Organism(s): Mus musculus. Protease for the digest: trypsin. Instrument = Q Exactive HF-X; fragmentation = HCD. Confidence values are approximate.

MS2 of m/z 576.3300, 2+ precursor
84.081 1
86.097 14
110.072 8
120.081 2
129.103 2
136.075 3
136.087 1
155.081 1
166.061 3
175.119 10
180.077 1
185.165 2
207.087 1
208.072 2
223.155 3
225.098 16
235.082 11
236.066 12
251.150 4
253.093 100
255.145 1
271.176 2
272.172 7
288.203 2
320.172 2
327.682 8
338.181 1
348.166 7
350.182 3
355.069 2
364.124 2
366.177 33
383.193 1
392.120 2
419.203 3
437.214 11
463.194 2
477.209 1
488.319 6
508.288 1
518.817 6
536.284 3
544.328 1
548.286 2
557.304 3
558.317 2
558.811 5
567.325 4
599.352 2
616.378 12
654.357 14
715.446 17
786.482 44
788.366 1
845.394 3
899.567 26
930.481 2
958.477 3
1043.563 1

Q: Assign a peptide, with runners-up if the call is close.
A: DHLAVQSLIR
Conf.: 99%
Alternative assignments: -

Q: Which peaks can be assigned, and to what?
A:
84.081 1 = none
86.097 14 = imm L/I
110.072 8 = imm H
120.081 2 = none
129.103 2 = none
136.075 3 = none
136.087 1 = none
155.081 1 = none
166.061 3 = none
175.119 10 = y1
180.077 1 = none
185.165 2 = none
207.087 1 = none
208.072 2 = none
223.155 3 = int. HL-CO
225.098 16 = a2
235.082 11 = b2-H2O
236.066 12 = none
251.150 4 = int. HL
253.093 100 = b2
255.145 1 = none
271.176 2 = y2-NH3
272.172 7 = none
288.203 2 = y2
320.172 2 = none
327.682 8 = none
338.181 1 = a3
348.166 7 = b3-H2O
350.182 3 = none
355.069 2 = none
364.124 2 = none
366.177 33 = b3
383.193 1 = none
392.120 2 = none
419.203 3 = b4-H2O
437.214 11 = b4
463.194 2 = none
477.209 1 = none
488.319 6 = y4
508.288 1 = a5
518.817 6 = y9++
536.284 3 = b5
544.328 1 = none
548.286 2 = none
557.304 3 = none
558.317 2 = none
558.811 5 = none
567.325 4 = precursor-H2O++
599.352 2 = y5-NH3
616.378 12 = y5
654.357 14 = none
715.446 17 = y6
786.482 44 = y7
788.366 1 = none
845.394 3 = none
899.567 26 = y8
930.481 2 = none
958.477 3 = none
1043.563 1 = none

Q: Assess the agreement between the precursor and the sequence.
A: The deviation from the calculated m/z of 576.3302 is -0.4 ppm.

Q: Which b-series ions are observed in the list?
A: b2, b3, b4 and b5.